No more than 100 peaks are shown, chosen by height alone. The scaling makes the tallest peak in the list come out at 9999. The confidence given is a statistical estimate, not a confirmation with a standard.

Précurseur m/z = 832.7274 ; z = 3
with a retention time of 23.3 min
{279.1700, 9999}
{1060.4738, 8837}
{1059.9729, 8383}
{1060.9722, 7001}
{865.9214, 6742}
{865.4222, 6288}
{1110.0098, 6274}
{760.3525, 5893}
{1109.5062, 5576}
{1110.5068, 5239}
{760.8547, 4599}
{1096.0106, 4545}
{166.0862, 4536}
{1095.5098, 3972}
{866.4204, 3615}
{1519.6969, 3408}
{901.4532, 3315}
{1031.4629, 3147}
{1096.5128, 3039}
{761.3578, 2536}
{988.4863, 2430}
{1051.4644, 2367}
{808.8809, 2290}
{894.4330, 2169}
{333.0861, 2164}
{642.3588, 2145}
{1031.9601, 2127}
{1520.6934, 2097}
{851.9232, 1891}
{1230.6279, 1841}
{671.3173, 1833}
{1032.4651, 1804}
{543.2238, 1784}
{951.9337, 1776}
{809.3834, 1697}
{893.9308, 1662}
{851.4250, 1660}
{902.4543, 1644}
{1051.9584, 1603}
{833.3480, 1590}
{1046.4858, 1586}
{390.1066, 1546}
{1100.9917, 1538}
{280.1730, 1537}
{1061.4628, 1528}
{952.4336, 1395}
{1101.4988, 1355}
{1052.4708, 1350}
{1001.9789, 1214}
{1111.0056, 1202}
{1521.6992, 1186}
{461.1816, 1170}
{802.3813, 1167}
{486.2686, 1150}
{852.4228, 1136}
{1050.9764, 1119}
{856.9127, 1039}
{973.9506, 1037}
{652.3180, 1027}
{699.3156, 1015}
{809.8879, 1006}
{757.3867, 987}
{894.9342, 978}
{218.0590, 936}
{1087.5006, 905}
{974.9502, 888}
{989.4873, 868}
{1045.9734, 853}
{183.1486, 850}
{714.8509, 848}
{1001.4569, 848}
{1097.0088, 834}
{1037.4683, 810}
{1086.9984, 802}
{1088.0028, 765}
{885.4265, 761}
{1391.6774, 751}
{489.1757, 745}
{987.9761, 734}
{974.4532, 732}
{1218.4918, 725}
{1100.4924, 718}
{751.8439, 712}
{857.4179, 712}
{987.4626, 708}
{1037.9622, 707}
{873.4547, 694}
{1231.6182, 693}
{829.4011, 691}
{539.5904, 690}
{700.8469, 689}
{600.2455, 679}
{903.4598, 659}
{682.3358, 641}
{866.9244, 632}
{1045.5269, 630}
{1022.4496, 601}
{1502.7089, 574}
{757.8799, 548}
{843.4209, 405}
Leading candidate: TDLRGVC[Carbamidomethyl]VSGK[Carbamidomethyl]C[Carbamidomethyl]EPIGC[Carbamidomethyl]DGVLF
Conf.: leaning
Measured neutral mass: 2495.160 Da
Fragment ions:
166.09: y1
218.06: GC[Carbamidomethyl] internal
279.17: y2
280.17: y2 M+1
333.09: GC[Carbamidomethyl]D internal
390.11: GC[Carbamidomethyl]DG internal
486.27: b4
543.22: PIGC[Carbamidomethyl]D internal
600.25: PIGC[Carbamidomethyl]DG internal
642.36: b6
751.84: b13-NH3++
760.35: b13++
760.85: b13++ M+1
761.36: b13++ M+2
802.38: b7
808.88: b14++
809.38: b14++ M+1
809.89: b14++ M+2
856.91: b15-NH3++
857.42: b15-NH3++ M+1
865.42: b15++
865.92: b15++ M+1
866.42: b15++ M+2
866.92: b15++ M+3
885.43: b16-NH3++
893.93: b16++
894.43: b16++ M+1
894.93: b16++ M+2
901.45: b8
902.45: b8 M+1
903.46: b8 M+2
973.95: b17++
974.45: b17++ M+1
974.95: b17++ M+2
988.49: b9
989.49: b9 M+1
1022.45: b18-H2O++
1031.46: b18++
1031.96: b18++ M+1
1032.47: b18++ M+2
1050.98: b19-H2O++
1051.46: b19-NH3++
1051.96: b19-NH3++ M+1
1059.97: b19++
1060.47: b19++ M+1
1060.97: b19++ M+2
1100.49: b20-H2O++
1100.99: b20-NH3++
1101.50: b20-NH3++ M+1
1109.51: b20++
1110.01: b20++ M+1
1110.51: b20++ M+2
1111.01: b20++ M+3
1230.63: b11
1519.70: b13
1520.69: b13 M+1
1521.70: b13 M+2

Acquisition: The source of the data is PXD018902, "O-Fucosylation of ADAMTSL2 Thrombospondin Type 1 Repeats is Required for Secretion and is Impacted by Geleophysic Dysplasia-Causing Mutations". Source species: Mus musculus. The study maps glycan modifications on the thrombospondin type 1 repeats of ADAMTSL2, including O-fucosylation, glucose-fucose elongation, C-mannosylation and N-glycosylation. Recombinant mouse ADAMTSL2 (wild type or the geleophysic dysplasia mutant S641L) was expressed in HEK293T cells, purified and digested with trypsin or chymotrypsin for glycopeptide mass spectrometry. Conditions of this sample: strain: HEK293T (expression host); material: purified recombinant ADAMTSL2-Myc-6xHis protein. Digestion was done with chymotrypsin. These are HCD spectra acquired on Q Exactive.